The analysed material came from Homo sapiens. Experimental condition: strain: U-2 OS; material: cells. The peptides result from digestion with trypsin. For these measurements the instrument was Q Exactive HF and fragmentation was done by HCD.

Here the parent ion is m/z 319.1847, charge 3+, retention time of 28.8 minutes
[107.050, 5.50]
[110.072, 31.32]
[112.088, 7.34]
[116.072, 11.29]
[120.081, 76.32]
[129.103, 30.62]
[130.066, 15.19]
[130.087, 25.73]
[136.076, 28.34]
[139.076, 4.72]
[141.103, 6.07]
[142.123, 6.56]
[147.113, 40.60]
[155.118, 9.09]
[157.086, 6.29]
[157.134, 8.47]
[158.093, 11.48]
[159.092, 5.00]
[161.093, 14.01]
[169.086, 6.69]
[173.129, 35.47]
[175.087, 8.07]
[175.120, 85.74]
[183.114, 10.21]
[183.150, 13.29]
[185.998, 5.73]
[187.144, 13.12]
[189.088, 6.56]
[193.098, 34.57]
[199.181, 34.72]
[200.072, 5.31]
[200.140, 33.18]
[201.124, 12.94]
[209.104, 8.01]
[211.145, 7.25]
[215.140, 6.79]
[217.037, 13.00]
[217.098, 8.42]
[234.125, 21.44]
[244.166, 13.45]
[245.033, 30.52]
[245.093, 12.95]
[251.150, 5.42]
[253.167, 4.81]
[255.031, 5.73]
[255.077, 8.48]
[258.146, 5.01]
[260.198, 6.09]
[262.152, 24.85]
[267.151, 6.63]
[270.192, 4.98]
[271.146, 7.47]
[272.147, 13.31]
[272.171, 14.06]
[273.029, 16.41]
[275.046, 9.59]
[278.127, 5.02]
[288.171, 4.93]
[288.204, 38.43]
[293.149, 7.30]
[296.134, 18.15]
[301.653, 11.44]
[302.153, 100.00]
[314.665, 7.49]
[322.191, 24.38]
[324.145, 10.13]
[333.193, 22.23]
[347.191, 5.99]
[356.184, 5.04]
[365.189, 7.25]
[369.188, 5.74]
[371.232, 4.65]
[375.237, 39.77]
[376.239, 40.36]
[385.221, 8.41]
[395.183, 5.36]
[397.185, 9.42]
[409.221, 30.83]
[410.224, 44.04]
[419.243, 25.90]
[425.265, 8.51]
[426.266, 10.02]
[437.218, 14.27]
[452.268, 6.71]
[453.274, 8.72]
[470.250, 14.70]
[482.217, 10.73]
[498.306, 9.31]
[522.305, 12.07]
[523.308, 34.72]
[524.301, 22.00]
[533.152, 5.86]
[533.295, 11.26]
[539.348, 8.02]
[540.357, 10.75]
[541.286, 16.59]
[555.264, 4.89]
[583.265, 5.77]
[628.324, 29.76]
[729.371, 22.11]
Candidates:
1. LITSAHWK: firm, 99%
Elemental formula: C45H70N12O11 | Calculated monoisotopic mass: 954.5287 Da | Bond coverage: 6 of 7 | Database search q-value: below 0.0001 | From protein: E3 ubiquitin-protein ligase UBR4 (UBR4, Q5T4S7) | Residues: 4190-4197 | Protein's organism: Homo sapiens | Neutral mass: 954.532 Da
Explained peaks:
- y1+, 147.113
- y2+, 333.193
- y3+, 470.250
- y4+, 541.286
- y4++, 271.146
- y5+, 628.324
- y5++, 314.665
- y6+, 729.371
- y6++, 365.189
- y1-H2O+, 129.103
- y1-NH3+, 130.087
- y6-H2O++, 356.184
- a2+, 199.181
- immonium H, 110.072
- immonium W, 159.092